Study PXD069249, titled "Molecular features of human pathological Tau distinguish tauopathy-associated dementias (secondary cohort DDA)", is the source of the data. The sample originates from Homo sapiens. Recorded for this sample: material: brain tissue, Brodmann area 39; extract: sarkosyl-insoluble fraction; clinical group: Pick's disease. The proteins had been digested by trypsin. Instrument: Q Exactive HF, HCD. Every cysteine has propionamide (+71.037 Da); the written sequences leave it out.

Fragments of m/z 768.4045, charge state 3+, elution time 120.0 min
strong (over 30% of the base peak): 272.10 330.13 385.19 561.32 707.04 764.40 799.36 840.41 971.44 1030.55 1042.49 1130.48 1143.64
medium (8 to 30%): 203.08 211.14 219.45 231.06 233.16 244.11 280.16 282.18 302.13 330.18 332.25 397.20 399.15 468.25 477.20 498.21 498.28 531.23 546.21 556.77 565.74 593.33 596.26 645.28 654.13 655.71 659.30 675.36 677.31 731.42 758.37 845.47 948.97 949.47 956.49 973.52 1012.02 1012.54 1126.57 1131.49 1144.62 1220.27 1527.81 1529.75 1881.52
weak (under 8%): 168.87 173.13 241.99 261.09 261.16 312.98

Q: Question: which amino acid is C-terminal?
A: K, lysine.

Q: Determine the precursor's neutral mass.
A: 2302.192 Da [(m/z − 1.00728) × 3].

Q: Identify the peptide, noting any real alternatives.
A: DDVFLSVPCILGQNGISDLVK
Confidence: 99%

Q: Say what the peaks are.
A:
561.32 → y5+
731.42 → y7+
845.47 → y8+
973.52 → y9+
1030.55 → y10+
1143.64 → y11+
1527.81 → y14+
764.40 → y14++
231.06 → b2+
330.13 → b3+
477.20 → b4+
677.31 → b6+
956.49 → y9-NH3+
1012.54 → y10-H2O+
659.30 → b6-H2O+
758.37 → b7-H2O+
302.13 → a3+
385.19 → int PCI
Further peaks fit a co-eluting peptide: ASSHSTDLMEAMAMGSVEASYK (3+), giving y3+ 397.20, b8+ 799.36, y9+ 971.44, b11+ 1130.48